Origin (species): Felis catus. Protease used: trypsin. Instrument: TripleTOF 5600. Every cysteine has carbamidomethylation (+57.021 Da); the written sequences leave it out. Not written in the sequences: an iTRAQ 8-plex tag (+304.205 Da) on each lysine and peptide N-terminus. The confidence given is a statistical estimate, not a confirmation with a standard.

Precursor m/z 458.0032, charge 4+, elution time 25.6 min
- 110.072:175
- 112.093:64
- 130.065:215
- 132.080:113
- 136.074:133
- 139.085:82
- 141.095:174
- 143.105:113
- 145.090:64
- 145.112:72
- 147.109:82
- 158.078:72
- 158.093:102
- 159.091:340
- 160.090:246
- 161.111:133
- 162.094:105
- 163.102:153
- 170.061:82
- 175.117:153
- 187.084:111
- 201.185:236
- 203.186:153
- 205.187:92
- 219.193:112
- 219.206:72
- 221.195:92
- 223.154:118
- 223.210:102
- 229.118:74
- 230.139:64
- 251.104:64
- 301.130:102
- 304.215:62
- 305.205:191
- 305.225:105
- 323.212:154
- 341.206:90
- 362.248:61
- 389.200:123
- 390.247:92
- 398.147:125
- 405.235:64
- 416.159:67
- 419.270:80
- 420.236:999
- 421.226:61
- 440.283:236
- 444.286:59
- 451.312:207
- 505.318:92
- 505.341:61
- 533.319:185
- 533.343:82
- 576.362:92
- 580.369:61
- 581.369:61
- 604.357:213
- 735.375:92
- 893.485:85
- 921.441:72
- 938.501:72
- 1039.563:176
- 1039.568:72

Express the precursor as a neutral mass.
The calculation (m/z − 1.00728) × 4 returns 1827.984 Da.

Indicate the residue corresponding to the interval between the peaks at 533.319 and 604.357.
They sit 71.038 apart, and that matches alanine (A) (residue mass 71.037).

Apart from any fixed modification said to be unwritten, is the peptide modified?
No, none to report.

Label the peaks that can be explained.
175.12 y1+ +R, 405.24 y4++ +DSK, 1039.57 y6+ +TE, 420.24 b1+ +D, 533.32 b2+ +I, 604.36 b3+ +A, 158.09 y1-NH3+, 576.36 a3+, 159.09 imm. W

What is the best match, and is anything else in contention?
DIAWTEDSKR
ID confidence: 99%
Alternatives: none found

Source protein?
WD repeat domain 1 (WDR1, A0ABI7ZXA9), residues 107 to 116.

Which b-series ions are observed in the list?
b1, b2 and b3.